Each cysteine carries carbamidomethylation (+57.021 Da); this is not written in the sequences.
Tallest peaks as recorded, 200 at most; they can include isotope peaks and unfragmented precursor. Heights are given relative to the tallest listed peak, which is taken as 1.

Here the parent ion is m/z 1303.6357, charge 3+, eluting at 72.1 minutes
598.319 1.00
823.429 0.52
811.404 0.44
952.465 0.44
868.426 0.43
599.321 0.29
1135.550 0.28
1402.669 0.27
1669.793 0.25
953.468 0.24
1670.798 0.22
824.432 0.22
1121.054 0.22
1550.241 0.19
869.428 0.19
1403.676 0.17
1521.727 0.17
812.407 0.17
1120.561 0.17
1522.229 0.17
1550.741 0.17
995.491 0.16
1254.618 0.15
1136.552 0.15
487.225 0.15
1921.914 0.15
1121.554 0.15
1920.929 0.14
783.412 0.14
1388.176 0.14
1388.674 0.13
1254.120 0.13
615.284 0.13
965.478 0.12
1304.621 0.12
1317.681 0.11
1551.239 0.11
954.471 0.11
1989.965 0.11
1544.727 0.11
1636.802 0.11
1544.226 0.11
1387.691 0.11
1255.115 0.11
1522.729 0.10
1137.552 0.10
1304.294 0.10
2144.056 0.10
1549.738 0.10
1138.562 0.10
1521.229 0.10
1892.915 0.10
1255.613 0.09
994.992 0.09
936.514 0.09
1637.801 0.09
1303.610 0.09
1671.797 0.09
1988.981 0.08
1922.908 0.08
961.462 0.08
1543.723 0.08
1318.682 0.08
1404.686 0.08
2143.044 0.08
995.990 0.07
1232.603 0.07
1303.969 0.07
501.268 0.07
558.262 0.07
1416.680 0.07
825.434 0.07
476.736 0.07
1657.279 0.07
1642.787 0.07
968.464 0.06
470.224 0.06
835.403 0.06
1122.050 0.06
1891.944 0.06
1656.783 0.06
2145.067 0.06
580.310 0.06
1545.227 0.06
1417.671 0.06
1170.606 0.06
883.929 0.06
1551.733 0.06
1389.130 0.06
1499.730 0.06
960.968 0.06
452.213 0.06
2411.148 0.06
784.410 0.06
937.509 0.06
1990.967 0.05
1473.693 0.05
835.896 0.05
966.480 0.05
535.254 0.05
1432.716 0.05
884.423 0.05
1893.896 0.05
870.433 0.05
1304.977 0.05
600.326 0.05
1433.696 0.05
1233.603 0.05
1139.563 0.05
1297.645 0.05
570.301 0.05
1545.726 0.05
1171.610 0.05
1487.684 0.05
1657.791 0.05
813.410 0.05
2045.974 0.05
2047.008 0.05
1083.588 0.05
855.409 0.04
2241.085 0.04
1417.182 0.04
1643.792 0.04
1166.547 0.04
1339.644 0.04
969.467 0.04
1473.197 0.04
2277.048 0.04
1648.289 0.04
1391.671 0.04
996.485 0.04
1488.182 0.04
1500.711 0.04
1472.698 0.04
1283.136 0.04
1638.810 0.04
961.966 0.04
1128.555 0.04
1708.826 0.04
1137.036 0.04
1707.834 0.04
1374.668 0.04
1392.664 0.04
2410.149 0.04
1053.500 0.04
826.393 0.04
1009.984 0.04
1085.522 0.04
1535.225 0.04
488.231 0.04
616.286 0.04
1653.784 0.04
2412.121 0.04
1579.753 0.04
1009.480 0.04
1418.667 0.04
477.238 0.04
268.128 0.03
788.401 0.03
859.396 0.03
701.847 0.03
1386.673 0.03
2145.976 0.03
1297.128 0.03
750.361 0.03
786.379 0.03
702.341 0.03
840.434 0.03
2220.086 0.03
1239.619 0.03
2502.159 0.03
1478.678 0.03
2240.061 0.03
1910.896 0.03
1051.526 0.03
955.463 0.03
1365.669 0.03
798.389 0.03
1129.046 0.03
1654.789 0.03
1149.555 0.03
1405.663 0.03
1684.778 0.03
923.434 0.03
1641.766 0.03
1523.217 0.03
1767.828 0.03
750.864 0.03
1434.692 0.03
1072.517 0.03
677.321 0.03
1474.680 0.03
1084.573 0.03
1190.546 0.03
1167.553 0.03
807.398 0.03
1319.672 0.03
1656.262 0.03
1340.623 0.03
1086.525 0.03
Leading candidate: GRTGDAGPVGPP[+15.9949]GPP[+15.9949]GPP[+15.9949]GPPGPPSAGFDFSFLPQPPQEK
ID confidence: 70%
Alternatives: another sequence or form (30%)
Marked peaks: 268.128 internal GPP[+15.9949]; 452.213 internal PPQE; 487.225 b5; 488.231 b5 isotope; 501.268 y4; 535.254 internal PP[+15.9949]GPP[+15.9949]G; 558.262 b6; 580.310 y5-H2O; 598.319 y5; 599.321 y5 isotope; 600.326 y5 2nd isotope; 615.284 b7; 616.286 b7 isotope; 677.321 internal PQPPQE; 701.847 b16++; 750.361 b17++; 750.864 b17++ isotope; 783.412 a9; 784.410 a9 isotope; 798.389 b18-NH3++; 811.404 b9; 812.407 b9 isotope; 813.410 b9 2nd isotope; 823.429 y7; 824.432 y7 isotope; 825.434 y7 2nd isotope; 826.393 b19-H2O++; 835.403 b19++; 840.434 a10; 868.426 b10; 869.428 b10 isotope; 870.433 b10 2nd isotope; 883.929 b20++; 884.423 b20++ isotope; 923.434 b21-H2O++; 936.514 y8; 937.509 y8 isotope; 952.465 b22-NH3++; 960.968 b22++; 961.462 b22++ isotope; 961.966 b22++ 2nd isotope; 965.478 b11; 966.480 b11 isotope; 994.992 y18++; 995.491 y18++ isotope; 995.990 y18++ 2nd isotope; 996.485 y18++ 3rd isotope; 1009.480 b23++; 1009.984 b23++ isotope; 1083.588 y9; 1120.561 y21++; 1121.054 y21++ isotope; 1121.554 y21++ 2nd isotope; 1122.050 y21++ 3rd isotope; 1128.555 b26-NH3++; 1135.550 b13; 1136.552 b13 isotope; 1137.036 b26++; 1137.552 b13 2nd isotope; 1138.562 b13 3rd isotope; 1170.606 y10; 1171.610 y10 isotope; 1232.603 b14; 1233.603 b14 isotope; 1254.120 y24++; 1254.618 y24++ isotope; 1255.115 y24++ 2nd isotope; 1255.613 y24++ 3rd isotope; 1317.681 y11; 1318.682 y11 isotope; 1374.668 a16; 1387.691 y27++; 1402.669 b16; 1403.676 b16 isotope; 1404.686 b16 2nd isotope; 1432.716 y12; 1472.698 y29++; 1473.197 y29++ isotope; 1473.693 y29++ 2nd isotope; 1478.678 b32-NH3++; 1499.730 b17; 1521.229 y30++; 1521.727 y30++ isotope; 1522.229 y30++ 2nd isotope; 1522.729 y30++ 3rd isotope; 1535.225 b33-NH3++; 1543.723 b33++; 1544.226 b33++ isotope; 1544.727 b33++ 2nd isotope; 1545.227 b33++ 3rd isotope; 1549.738 y31++; 1550.241 y31++ isotope; 1550.741 y31++ 2nd isotope; 1551.239 y31++ 3rd isotope; 1579.753 y13; 1636.802 y14; 1637.801 y14 isotope; 1638.810 y14 2nd isotope; 1656.262 b35++; 1669.793 b19; 1670.798 b19 isotope; 1671.797 b19 2nd isotope; 1707.834 y15; 1708.826 y15 isotope; 1891.944 y17; 1892.915 a22; 1920.929 b22; 1988.981 y18; 2045.974 y19; 2143.044 y20; 2144.056 y20 isotope; 2145.067 y20 2nd isotope; 2240.061 y21; 2410.149 y23; 2411.148 y23 isotope

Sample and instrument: Species sampled: Homo sapiens. The sample: material: dermis (de-epithelialized skin); extract: 4 M guanidine hydrochloride (integral ECM fraction). Cleaved with trypsin. Which instrument? Q Exactive.